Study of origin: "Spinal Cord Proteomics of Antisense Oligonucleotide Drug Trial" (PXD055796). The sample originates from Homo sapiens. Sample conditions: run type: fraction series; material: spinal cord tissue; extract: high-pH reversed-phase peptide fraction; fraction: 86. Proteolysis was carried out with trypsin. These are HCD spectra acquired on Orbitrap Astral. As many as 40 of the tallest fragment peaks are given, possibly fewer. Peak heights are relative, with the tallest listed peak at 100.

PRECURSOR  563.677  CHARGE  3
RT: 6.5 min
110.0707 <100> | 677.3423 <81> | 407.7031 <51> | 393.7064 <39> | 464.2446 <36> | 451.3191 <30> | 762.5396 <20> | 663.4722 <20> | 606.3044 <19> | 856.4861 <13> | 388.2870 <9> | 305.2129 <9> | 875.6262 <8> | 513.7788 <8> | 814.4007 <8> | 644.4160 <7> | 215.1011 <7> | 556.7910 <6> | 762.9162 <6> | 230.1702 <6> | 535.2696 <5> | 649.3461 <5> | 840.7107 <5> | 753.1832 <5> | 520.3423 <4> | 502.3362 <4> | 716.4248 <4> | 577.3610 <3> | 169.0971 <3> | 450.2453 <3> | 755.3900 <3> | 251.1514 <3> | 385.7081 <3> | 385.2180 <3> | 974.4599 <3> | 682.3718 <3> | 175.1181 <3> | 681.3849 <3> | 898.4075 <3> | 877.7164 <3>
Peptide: [+304.2071]-DDAAHLVVLK[+304.2071] (very high)
PTMs: a TMTpro tag on the N-terminus and a TMTpro tag on K10
Formula: C64[13C]14H131N15[15N]4O21
Monoisotopic mass: 1688.0118 Da
Explained intensity: 73%
Cleavages seen: 7 of 9
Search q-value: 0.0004
Order not fixed by the main ion series: D1-D2, V8-L9
Fragment annotation:
- 451.3191: y1
- 663.4722: y3
- 762.5396: y4
- 875.6262: y5
- 535.2696: b2
- 606.3044: b3
- 677.3423: b4
- 814.4007: b5
- 407.7031: b5 2+
- 464.2446: b6 2+
- 513.7788: b7 2+
- 649.3461: a4
- 251.1514: internal HL
- 110.0707: Imm-H
- 305.2129: intact tag